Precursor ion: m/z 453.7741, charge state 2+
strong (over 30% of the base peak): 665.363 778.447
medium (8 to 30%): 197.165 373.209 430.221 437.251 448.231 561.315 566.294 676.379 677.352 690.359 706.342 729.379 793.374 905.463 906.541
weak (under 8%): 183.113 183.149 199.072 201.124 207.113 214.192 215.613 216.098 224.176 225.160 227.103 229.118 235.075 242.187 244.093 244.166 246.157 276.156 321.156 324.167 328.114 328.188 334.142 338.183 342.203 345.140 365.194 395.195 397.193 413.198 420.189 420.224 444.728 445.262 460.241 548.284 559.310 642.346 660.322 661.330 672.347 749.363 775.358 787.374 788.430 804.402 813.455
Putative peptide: KIVEVYR
Confidence: 0.99
Alternative assignments: nothing close
Formula: C42H71N11O11 | Calculated monoisotopic mass: 905.5335 Da | Error: +0.2 ppm | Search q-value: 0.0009 | Protein match: Midasin (MDN1, Q12019) | Location: 1244-1250 | Species: Saccharomyces cerevisiae | Precursor neutral mass: 905.534 Da
Ions assigned:
- 338.18: y2
- 437.25: y3
- 566.29: y4
- 665.36: y5
- 778.45: y6
- 242.19: b2
- 321.16: y2-NH3
- 420.22: y3-NH3
- 548.28: y4-H2O
- 224.18: b2-H2O
- 225.16: b2-NH3
- 214.19: a2
- 445.26: p-NH3²⁺
- 906.54: p
- 201.12: internal VE-CO
- 229.12: internal VE
- 328.19: internal VEV
- 342.20: internal IVE

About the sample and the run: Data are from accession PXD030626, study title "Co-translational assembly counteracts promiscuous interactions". The material is from Saccharomyces cerevisiae. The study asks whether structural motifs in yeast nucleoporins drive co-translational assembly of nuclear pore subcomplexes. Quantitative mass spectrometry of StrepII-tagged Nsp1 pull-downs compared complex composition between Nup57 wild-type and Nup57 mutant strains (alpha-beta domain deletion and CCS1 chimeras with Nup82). Conditions of this sample: material: affinity pull-down eluate. The digest was prepared with trypsin. MS instrument: Orbitrap Fusion Lumos. The peak lists were processed by MaxQuant, which moves fragments of known charge to their 1+ m/z.